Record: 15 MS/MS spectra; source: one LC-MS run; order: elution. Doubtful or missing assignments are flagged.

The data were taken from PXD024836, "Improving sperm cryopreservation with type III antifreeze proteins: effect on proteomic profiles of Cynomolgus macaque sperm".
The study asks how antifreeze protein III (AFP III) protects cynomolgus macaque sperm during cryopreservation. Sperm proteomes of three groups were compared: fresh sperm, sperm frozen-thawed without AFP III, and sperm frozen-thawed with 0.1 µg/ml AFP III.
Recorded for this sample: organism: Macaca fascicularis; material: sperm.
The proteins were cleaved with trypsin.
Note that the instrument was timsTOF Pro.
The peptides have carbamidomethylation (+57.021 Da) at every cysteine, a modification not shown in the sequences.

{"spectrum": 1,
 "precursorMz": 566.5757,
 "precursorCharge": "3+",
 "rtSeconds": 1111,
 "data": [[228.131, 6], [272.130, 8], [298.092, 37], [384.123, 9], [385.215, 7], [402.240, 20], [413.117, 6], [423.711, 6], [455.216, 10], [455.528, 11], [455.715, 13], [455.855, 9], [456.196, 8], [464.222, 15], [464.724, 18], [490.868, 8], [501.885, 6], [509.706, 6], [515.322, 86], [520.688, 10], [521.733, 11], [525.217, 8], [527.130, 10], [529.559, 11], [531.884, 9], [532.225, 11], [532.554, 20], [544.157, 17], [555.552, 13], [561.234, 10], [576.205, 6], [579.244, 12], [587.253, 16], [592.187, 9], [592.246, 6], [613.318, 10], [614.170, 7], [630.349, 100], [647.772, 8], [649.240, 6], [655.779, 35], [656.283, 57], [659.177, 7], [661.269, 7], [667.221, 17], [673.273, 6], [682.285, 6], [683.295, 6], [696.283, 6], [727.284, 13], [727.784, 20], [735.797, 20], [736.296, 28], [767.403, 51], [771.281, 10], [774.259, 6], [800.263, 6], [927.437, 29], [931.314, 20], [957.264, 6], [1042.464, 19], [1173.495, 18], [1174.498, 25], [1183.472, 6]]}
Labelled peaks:
ion	m/z
y3	402.240
y4	515.322
y5	630.349
y6	767.403
y7	927.437
y7++	464.222
y8	1042.464
y8++	521.733
y9	1173.495
y9++	587.253
y10++	655.779
y11++	735.797
y11+++	490.868
b2	228.131
b4	525.217
b6	771.281
b7	931.314
y2-NH3	272.130
y3-NH3	385.215
y5-NH3	613.318
y7-H2O++	455.216
y11-NH3++	727.284
b11-H2O++	696.283
internal CH	298.092
internal DCH	413.117
internal CHMD	544.157
y10++ 13C	656.283
y11-NH3++ 13C	727.784
y11++ 13C	736.296
y9 13C	1174.498
Peptide candidates: {"NLCHMDCHDLLNR": "near certain, 99%"}
Modified residues: only the fixed ones; Monoisotopic mass: 1696.7232 Da

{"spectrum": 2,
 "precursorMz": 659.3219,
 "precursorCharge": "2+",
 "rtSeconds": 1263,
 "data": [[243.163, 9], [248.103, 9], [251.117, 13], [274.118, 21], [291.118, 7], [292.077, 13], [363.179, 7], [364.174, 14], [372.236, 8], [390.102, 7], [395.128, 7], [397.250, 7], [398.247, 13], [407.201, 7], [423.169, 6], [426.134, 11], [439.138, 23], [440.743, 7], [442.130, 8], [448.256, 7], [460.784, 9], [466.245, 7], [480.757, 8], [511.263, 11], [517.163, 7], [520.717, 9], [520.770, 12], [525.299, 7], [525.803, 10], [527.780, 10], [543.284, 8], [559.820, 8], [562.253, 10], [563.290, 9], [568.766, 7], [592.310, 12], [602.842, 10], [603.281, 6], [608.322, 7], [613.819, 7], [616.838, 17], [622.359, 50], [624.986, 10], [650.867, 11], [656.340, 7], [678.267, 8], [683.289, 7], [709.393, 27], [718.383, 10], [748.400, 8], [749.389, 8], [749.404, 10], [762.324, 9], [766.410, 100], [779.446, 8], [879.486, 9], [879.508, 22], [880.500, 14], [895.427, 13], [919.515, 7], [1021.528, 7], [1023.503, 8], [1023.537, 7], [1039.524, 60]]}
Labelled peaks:
ion	m/z
y3	397.250
y4	525.299
y5	622.359
y6	709.393
y7	766.410
y8	879.508
y9	1039.524
b3	439.138
y2-NH3	243.163
y7-H2O	748.400
y7-NH3	749.389
y9-H2O	1021.528
y9-H2O++	511.263
b6-H2O	678.267
b9-H2O++	520.717
a2	251.117
internal CL	274.118
internal MC	292.077
Peptide candidates: {"FMCLGSPQHLK": "near certain, 99%"}
Modified residues: only the fixed ones; Monoisotopic mass: 1316.6369 Da

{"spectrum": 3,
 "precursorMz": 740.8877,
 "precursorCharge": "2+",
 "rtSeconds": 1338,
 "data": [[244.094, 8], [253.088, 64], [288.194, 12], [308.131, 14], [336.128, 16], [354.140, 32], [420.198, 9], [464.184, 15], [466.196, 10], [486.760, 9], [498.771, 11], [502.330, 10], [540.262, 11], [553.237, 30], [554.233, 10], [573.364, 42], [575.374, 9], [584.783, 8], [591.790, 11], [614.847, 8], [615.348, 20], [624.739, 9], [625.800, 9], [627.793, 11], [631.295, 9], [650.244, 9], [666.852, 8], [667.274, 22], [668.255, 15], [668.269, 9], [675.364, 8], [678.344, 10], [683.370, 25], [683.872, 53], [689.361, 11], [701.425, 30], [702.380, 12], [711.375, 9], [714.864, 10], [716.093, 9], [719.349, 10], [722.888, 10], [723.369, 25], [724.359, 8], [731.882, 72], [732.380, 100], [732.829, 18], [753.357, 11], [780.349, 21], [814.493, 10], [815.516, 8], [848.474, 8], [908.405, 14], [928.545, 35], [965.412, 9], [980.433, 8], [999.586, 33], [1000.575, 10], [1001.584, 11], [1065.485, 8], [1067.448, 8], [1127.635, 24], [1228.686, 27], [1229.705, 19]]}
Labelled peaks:
ion	m/z
y2	288.194
y4	502.330
y5	573.364
y6	701.425
y7	814.493
y8	928.545
y9	999.586
y10	1127.635
y11	1228.686
y11++	614.847
y12++	683.370
b2	253.088
b3	354.140
b5	553.237
b6	667.274
b7	780.349
b8	908.405
b3-H2O	336.128
b4-H2O	464.184
b6-NH3	650.244
precursor-H2O++	731.882
precursor-NH3++	732.380
Peptide candidates: {"DHTQANIQATLIR": "near certain, 99%"}
Modified residues: none; Monoisotopic mass: 1479.7794 Da

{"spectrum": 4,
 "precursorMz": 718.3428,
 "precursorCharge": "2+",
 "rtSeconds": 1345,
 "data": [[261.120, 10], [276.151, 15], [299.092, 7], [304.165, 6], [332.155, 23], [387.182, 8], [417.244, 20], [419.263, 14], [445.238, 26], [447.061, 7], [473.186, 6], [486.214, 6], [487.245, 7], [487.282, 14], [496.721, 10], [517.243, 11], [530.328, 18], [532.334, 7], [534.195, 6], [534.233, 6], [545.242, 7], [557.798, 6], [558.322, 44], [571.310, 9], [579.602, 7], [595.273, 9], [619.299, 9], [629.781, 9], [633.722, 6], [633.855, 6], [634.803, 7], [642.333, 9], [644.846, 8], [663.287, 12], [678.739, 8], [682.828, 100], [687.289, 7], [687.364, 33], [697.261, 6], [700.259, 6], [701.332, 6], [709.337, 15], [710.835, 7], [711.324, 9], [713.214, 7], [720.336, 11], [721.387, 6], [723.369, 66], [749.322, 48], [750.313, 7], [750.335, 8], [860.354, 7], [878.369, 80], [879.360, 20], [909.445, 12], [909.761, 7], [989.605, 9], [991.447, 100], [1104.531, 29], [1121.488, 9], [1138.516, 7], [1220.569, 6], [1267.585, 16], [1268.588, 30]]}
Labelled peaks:
ion	m/z
y2	276.151
y4	534.233
y6	749.322
y7	878.369
y8	991.447
y9	1104.531
y10	1267.585
y11++	682.828
b3	332.155
b4	445.238
b5	558.322
b6	687.364
y3-H2O	387.182
y7-H2O	860.354
a3	304.165
a4	417.244
a5	530.328
precursor-H2O++	709.337
internal PY	261.120
internal PYLL	487.282
Peptide candidates: {"APYLLESQEEEK": "near certain, 99%"}
Modified residues: none; Monoisotopic mass: 1434.6878 Da

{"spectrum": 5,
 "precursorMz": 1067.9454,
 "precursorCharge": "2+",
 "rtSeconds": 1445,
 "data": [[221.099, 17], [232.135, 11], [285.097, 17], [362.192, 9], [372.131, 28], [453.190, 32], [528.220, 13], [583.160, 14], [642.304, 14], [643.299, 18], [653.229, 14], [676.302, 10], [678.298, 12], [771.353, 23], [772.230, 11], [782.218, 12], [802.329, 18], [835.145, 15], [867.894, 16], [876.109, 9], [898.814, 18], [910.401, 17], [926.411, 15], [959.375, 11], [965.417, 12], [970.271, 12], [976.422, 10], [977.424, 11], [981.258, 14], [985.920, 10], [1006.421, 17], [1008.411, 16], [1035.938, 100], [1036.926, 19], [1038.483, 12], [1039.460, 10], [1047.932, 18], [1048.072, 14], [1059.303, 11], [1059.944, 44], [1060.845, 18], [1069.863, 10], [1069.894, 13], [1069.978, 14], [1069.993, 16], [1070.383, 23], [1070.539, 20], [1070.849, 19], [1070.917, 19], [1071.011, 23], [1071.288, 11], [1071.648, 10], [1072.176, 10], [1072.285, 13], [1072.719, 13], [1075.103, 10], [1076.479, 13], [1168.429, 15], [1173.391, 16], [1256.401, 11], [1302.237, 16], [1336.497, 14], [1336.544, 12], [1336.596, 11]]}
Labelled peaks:
ion	m/z
y5	676.302
y7	976.422
b2	285.097
b3	372.131
b5	528.220
y17-NH3++	985.920
b4-H2O	453.190
y7 13C	977.424
Peptide candidates: {"M(+15.99)HSVGICGSDVHYWEEGR": "very likely, 90%"}
Modified residues: oxidation on M1; Monoisotopic mass: 2133.8997 Da

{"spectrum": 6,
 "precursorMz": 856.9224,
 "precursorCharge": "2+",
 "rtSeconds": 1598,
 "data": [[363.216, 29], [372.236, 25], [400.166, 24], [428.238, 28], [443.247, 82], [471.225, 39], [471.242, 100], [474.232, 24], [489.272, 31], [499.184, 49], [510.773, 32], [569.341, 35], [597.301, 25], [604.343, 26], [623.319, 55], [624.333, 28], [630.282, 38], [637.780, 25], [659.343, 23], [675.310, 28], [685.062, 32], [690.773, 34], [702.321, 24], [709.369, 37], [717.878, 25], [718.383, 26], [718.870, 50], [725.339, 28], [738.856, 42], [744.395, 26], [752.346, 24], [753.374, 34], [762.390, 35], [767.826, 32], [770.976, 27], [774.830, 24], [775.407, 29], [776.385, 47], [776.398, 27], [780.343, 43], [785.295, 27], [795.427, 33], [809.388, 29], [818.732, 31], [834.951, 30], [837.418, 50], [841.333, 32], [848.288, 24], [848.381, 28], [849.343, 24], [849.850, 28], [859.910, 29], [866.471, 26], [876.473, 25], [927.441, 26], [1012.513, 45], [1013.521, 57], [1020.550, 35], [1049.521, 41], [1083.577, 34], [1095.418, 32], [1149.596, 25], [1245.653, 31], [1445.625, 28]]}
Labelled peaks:
ion	m/z
y7	762.390
y10	1083.577
y13++	717.878
y14++	775.407
b5	630.282
y7-H2O	744.395
y13-NH3++	709.369
b4-H2O	499.184
y13++ 13C	718.383
Peptide candidates: {"YDHTLAHICGGTLVR": "very likely, 90%"}
Modified residues: only the fixed ones; Monoisotopic mass: 1711.8464 Da

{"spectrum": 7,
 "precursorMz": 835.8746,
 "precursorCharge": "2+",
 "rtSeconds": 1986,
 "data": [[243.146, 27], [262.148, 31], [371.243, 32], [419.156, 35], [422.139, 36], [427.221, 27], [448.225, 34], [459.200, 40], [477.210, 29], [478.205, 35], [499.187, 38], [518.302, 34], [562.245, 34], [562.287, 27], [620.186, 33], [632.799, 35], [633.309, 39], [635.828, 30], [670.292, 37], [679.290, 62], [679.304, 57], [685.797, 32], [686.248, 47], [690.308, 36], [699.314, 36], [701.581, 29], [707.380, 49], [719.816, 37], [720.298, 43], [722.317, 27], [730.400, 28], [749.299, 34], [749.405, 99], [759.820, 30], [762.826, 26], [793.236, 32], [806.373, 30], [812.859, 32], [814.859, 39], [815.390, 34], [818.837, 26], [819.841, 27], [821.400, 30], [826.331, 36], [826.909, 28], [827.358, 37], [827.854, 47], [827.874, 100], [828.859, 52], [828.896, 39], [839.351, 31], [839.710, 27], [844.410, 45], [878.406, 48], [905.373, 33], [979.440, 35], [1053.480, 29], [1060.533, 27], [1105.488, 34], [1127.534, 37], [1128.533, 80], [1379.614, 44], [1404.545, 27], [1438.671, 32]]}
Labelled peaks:
ion	m/z
y2	262.148
y6	707.380
y10	1127.534
y11++	632.799
y12	1379.614
y12++	690.308
y9-NH3	1053.480
precursor-NH3++	827.358
precursor-NH3++ 13C	827.854
Peptide candidates: {"YQDHGFSEIFANSR": "very likely, 90%"}
Modified residues: none; Monoisotopic mass: 1669.7485 Da

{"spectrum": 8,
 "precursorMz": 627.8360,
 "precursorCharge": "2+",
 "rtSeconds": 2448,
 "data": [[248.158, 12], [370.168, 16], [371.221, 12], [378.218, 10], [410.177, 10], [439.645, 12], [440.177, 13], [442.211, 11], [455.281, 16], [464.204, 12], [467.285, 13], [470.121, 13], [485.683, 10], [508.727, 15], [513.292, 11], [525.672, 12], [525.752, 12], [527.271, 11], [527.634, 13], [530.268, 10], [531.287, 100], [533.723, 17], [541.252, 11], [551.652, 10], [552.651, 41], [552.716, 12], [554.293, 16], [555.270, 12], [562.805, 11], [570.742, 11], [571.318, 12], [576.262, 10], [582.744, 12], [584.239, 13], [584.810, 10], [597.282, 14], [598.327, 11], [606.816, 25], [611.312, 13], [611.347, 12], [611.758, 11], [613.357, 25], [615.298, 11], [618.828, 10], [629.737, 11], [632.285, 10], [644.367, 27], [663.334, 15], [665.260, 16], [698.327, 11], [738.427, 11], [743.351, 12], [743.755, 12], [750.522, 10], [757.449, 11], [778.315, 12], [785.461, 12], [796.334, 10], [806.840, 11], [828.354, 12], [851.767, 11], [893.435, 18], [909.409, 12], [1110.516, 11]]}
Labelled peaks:
ion	m/z
y2	248.158
y4	531.287
y5	644.367
y6	757.449
b7	611.312
y4-H2O	513.292
precursor-H2O++	618.828
Peptide candidates: {"GGPSQALIPWTK": "very likely, 90%"}
Modified residues: none; Monoisotopic mass: 1253.6768 Da

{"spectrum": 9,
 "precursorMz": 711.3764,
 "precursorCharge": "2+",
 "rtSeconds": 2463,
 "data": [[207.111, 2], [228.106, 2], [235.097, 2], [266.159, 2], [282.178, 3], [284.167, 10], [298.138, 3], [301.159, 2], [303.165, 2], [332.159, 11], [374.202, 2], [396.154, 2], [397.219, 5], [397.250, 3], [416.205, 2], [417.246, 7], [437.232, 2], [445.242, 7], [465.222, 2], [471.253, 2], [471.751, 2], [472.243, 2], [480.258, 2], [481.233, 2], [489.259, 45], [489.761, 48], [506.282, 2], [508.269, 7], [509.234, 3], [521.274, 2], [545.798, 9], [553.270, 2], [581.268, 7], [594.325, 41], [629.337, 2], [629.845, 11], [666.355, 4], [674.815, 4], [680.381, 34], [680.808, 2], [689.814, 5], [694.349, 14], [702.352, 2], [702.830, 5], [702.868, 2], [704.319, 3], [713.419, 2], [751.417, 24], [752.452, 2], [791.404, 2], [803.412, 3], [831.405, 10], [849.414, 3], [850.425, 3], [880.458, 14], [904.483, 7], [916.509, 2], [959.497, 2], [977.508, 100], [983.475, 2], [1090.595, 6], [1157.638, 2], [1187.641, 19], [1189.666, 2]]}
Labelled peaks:
ion	m/z
y2	284.167
y3	397.250
y5	680.381
y6	751.417
y7	880.458
y8	977.508
y8++	489.259
y9	1090.595
y9++	545.798
y10	1187.641
y10++	594.325
y11++	629.845
b3	332.159
b4	445.242
y2-H2O	266.159
y8-H2O	959.497
y8-H2O++	480.258
a2	207.111
a4	417.246
precursor-NH3++	702.868
internal APL	282.178
internal PEA	298.138
internal PWI	397.219
internal PLPE	437.232
internal PLPEA	508.269
internal PEAPW	581.268
internal PEAPWI	694.349
y8++ 13C	489.761
Peptide candidates: {"YAPLPEAPWIHK": "near certain, 99%"}
Modified residues: none; Monoisotopic mass: 1420.7503 Da

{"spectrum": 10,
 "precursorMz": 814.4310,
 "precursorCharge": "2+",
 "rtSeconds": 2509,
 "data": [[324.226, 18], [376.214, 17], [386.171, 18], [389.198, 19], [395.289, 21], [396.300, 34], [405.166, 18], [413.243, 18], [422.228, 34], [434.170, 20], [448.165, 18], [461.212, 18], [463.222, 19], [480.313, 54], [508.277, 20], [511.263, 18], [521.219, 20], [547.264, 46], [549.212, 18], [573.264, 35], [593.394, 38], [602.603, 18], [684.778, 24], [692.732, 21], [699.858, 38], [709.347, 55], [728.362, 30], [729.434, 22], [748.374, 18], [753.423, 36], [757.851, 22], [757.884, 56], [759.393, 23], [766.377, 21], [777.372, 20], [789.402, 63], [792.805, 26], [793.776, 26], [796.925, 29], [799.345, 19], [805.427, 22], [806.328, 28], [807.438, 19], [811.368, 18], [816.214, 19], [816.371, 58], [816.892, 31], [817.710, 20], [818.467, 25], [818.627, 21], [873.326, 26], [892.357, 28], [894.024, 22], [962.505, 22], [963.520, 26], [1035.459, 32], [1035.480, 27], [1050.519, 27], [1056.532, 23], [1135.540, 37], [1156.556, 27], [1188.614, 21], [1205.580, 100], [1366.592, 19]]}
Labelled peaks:
ion	m/z
y5	547.264
y9	1035.480
y11	1205.580
y14++	757.884
b3	324.226
b6	593.394
b7	753.423
b9-NH3	963.520
precursor-H2O++	805.427
internal VTST	389.198
internal PLVAV	480.313
Peptide candidates: {"LPLVAVCQVTSTPDK": "very likely, 90%"}
Modified residues: only the fixed ones; Monoisotopic mass: 1626.8651 Da

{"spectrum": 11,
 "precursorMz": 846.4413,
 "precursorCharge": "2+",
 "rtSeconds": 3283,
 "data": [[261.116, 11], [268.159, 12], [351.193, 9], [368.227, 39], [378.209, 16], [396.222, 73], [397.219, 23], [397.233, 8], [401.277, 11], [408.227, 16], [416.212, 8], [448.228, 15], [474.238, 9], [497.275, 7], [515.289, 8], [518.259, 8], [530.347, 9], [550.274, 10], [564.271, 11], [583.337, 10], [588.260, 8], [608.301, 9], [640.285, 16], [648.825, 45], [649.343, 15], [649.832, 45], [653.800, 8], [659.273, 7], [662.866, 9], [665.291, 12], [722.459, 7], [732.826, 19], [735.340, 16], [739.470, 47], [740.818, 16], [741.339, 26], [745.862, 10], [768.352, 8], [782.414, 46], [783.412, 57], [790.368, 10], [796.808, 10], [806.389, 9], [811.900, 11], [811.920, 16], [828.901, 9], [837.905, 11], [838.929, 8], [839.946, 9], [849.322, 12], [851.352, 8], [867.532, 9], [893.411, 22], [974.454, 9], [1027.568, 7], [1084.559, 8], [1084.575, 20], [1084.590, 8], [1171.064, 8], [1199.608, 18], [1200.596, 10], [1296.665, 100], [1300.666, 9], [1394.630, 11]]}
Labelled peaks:
ion	m/z
y6	739.470
y7	867.532
y8	1027.568
y9	1084.590
y10	1199.608
y11	1296.665
y14++	782.414
b5	396.222
b7	608.301
y6-NH3	722.459
b5-H2O	378.209
a5	368.227
Peptide candidates: {"AGPGLPDGCQPLQLLR": "very likely, 90%"}
Modified residues: only the fixed ones; Monoisotopic mass: 1690.8825 Da

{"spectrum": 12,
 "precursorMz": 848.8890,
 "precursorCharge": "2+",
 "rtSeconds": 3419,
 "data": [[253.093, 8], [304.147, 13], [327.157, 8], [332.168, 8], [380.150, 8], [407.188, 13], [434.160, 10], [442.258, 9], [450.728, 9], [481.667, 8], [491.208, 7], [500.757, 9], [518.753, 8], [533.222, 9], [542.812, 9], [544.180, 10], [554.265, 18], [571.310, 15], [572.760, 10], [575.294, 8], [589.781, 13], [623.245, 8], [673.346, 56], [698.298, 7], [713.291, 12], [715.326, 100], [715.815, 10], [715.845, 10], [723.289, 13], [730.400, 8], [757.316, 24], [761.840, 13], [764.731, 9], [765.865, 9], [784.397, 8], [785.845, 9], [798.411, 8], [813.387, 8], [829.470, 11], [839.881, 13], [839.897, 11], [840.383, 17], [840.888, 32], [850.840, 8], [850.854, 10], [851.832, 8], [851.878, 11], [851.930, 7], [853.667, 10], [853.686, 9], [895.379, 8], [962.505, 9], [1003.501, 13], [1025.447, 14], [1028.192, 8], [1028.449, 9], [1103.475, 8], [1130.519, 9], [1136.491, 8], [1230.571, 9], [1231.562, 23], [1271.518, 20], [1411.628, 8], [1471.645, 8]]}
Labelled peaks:
ion	m/z
y3	407.188
y4	554.265
y8	1025.447
y10	1271.518
y12	1471.645
b8++	450.728
precursor-H2O++	839.897
precursor-NH3++	840.383
precursor-NH3++ 13C	840.888
Peptide candidates: {"KPSIMDEVQDFMEK": "very likely, 90%"}
Modified residues: none; Monoisotopic mass: 1695.7848 Da

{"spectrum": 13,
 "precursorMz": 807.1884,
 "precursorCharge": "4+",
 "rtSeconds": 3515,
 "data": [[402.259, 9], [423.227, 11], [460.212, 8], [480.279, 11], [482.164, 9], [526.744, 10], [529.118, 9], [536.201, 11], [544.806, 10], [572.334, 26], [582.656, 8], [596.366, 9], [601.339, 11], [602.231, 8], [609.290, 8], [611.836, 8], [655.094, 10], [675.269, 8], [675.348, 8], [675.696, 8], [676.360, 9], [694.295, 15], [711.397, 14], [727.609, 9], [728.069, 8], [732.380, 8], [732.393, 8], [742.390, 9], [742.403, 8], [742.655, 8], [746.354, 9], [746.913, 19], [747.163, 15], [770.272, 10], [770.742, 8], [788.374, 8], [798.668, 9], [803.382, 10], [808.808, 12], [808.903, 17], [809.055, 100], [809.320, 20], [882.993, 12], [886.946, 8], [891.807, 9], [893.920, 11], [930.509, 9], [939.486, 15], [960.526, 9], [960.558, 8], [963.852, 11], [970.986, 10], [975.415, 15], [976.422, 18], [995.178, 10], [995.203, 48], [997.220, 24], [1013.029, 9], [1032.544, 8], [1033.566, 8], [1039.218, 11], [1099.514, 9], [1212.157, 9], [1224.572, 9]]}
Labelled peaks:
ion	m/z
y6	572.334
y9	930.509
y14++	711.397
y18++	939.486
y19++	1013.029
y19+++	675.696
y28+++	995.203
b11++	601.339
b13++	732.393
b4-H2O	423.227
Peptide candidates: {"LEPTLHLLGVQFDQNVAHGIITEKPGVATK": "toss-up, 60%"}

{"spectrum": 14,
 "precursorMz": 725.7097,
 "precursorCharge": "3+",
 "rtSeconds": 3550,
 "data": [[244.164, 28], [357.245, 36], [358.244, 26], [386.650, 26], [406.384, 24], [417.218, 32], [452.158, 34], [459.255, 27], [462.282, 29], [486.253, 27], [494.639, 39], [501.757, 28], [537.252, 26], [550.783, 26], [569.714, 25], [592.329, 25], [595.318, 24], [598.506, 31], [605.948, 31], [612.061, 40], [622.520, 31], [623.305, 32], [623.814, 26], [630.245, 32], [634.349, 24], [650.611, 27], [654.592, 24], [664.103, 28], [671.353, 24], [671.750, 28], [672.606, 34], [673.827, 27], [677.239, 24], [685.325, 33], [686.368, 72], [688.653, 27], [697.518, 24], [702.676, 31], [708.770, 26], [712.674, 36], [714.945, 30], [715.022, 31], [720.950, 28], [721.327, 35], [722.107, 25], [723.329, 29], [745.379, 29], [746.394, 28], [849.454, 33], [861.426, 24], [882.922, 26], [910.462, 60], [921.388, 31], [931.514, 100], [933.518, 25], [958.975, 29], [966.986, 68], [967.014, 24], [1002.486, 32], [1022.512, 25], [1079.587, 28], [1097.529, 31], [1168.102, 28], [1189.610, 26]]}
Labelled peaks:
ion	m/z
y2	244.164
y3	357.245
y8	931.514
y13++	745.379
y16++	910.462
y17++	967.014
b6	686.368
b10	1097.529
y10-NH3	1189.610
y10-NH3++	595.318
y11-NH3++	623.814
y18-H2O++	1022.512
internal EIDK	486.253
Peptide candidates: {"LEIDKSPEGQFTQLMTLPK": "very likely, 90%"}
Modified residues: none; Monoisotopic mass: 2174.1293 Da

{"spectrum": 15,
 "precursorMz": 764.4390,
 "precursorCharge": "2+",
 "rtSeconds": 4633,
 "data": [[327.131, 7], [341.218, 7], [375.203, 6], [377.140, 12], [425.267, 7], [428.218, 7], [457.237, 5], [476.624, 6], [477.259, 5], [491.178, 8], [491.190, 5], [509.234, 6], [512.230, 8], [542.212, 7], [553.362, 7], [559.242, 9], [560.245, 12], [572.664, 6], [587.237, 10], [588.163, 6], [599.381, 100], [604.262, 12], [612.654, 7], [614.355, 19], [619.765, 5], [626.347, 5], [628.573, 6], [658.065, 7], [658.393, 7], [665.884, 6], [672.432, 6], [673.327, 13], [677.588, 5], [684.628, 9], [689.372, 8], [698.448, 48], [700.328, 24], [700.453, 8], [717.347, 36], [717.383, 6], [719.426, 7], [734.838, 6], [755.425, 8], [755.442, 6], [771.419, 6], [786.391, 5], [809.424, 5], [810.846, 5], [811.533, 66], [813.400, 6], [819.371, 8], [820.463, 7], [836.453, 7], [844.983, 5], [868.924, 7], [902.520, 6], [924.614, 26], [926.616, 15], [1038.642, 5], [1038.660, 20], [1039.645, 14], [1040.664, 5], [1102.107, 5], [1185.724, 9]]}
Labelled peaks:
ion	m/z
y5	599.381
y6	698.448
y7	811.533
y8	924.614
y9	1038.660
y10	1185.724
b5	604.262
b6	717.347
y6-NH3++	341.218
b5-NH3	587.237
b6-NH3	700.328
b7-NH3	813.400
precursor-H2O++	755.442
internal NDF	377.140
Peptide candidates: {"INDFNLIVPILTR": "near certain, 98%"}
Modified residues: none; Monoisotopic mass: 1526.8821 Da